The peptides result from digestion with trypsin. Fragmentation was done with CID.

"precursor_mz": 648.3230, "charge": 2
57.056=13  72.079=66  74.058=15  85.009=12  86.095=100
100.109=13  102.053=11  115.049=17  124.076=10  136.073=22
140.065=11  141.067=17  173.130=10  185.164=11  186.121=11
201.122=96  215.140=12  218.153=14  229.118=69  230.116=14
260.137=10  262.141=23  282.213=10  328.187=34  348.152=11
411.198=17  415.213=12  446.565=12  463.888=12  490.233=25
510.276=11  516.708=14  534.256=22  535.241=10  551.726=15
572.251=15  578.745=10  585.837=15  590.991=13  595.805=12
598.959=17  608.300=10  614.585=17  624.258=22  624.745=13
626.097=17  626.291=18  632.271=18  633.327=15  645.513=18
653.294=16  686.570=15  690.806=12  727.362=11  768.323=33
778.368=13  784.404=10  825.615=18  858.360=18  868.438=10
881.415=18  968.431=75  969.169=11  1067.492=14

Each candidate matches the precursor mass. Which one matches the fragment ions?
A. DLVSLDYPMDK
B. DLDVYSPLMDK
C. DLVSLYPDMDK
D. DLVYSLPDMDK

Option A.

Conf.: highly likely
Peak annotations: 262.141 [y2+], 490.233 [y4+], 653.294 [y5+], 768.323 [y6+], 881.415 [y7+], 968.431 [y8+], 1067.492 [y9+], 534.256 [y9++], 229.118 [b2+], 328.187 [b3+], 415.213 [b4+], 201.122 [a2+], 72.079 [immonium V], 86.095 [immonium L/I], 136.073 [immonium Y]